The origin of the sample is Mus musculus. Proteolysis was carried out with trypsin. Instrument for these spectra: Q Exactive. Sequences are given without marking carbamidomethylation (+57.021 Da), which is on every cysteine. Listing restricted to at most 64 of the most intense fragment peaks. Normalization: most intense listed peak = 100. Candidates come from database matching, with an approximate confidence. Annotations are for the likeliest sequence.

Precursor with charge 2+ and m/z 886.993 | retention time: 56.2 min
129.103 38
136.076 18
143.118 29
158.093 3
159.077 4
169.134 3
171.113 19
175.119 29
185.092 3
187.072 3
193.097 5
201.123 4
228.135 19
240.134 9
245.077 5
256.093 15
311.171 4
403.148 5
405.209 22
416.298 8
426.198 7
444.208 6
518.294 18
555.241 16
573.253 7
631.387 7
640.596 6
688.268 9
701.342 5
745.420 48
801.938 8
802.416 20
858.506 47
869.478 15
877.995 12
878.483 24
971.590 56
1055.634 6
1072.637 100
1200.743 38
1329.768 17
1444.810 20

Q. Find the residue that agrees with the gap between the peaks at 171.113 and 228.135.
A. For a gap of 57.022, the match is glycine (G), with residue mass 57.021.

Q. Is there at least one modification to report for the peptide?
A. The answer is no.

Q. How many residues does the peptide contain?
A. A total of 16 residues.

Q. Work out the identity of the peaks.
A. 143.12 [a2] | 158.09 [y1-NH3] | 159.08 [internal GT] | 171.11 [b2] | 175.12 [y1] | 228.14 [b3] | 245.08 [internal DE] | 311.17 [b4-H2O] | 403.15 [internal GTDE] | 405.21 [y3] | 426.20 [b5-H2O] | 444.21 [b5] | 518.29 [y4] | 555.24 [b6-H2O] | 573.25 [b6] | 701.34 [b7] | 745.42 [y6] | 801.94 [y14 2+] | 858.51 [y7] | 878.00 [prec-H2O 2+] | 878.48 [prec-NH3 2+] | 971.59 [y8] | 1072.64 [y9] | 1200.74 [y10] | 1329.77 [y11] | 1444.81 [y12]

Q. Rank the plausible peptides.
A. GLGTDEKTLINILTER
ID confidence: 99%